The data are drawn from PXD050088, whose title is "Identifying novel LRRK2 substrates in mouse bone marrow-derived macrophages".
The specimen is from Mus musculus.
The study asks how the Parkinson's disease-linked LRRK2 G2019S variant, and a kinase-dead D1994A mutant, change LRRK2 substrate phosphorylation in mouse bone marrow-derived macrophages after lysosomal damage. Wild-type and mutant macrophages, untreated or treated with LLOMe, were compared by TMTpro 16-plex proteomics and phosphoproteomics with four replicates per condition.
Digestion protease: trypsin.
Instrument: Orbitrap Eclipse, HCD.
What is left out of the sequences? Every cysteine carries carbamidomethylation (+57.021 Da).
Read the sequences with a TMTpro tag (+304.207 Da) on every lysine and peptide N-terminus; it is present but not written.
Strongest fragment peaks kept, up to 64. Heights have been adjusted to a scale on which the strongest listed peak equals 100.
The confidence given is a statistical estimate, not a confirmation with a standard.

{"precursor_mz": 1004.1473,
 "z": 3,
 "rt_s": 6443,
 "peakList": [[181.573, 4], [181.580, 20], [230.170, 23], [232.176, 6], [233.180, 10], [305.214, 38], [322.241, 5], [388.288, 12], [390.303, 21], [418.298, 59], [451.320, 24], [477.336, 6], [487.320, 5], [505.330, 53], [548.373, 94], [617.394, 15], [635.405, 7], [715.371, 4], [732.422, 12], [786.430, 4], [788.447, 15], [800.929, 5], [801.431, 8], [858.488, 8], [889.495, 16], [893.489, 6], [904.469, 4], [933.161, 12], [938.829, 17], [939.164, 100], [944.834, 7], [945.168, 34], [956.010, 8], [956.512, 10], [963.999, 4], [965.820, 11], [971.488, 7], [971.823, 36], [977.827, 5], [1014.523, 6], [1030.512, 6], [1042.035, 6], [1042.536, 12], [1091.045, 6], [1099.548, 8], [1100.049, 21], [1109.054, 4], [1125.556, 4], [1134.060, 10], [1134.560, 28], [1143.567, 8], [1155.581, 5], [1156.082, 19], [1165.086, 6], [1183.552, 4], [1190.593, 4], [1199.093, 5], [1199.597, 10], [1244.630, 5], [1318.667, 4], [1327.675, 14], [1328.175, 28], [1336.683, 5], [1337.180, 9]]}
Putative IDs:
#1 LSPGETPEESLRLAGS[+79.9663]GDDS[+79.9663]PK [probable, 95%]
Modified residues: phosphorylation on S16 and phosphorylation on S20 | Matched intensity: 45% | Bond coverage: 9 of 21 | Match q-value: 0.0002 | From protein: Phostensin (Ppp1r18, Q8BQ30) | Protein positions: 193-214 | Taxon: Mus musculus | Measured neutral mass: 3009.420 Da | Stretches of unproven order: P3-E5, P7-E9, S10-R12, L13-D19
Peak labels: y1 451.32, y2 548.37, y3 715.37, b1 418.30, b2 505.33, b5 788.45, b6 889.50, b9 1244.63, b12^2+ 800.93, y3-98 617.39, y4-98 732.42, y6-98 904.47, b2-18 487.32, b16-98^2+ 956.01, b18-98^2+ 1042.04, b19-98^2+ 1099.55, a1 390.30, a2 477.34, p-98^3+ 971.49, intact tag 305.21, b12^2+ M+1 801.43, b16-98^2+ M+1 956.51, b18-98^2+ M+1 1042.54